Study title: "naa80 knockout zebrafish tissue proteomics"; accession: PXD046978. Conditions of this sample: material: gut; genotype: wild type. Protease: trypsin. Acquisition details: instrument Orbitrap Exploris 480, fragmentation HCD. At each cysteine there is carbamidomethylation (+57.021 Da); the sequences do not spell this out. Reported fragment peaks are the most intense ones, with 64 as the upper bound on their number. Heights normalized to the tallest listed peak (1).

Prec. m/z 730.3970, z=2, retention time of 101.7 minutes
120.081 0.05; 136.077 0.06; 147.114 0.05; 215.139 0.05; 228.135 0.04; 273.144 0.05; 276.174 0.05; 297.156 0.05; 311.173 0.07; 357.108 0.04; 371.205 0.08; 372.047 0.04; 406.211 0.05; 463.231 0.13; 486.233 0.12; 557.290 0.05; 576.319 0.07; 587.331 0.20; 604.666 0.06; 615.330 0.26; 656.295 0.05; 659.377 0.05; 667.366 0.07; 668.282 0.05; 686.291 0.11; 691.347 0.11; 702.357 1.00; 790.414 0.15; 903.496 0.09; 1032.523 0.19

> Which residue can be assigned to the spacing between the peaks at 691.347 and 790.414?
The two peaks differ by 99.067; this matches valine (V), residue mass 99.068.

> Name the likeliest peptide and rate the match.
LGGTVELVDIGMQK
How sure: 0.99

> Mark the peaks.
147.11 (y1) | 228.14 (b3) | 311.17 (b4-18) | 406.21 (y3) | 463.23 (y4) | 557.29 (b6) | 576.32 (y5) | 691.35 (y6) | 790.41 (y7) | 903.50 (y8) | 1032.52 (y9)

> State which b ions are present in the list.
b3 and b6.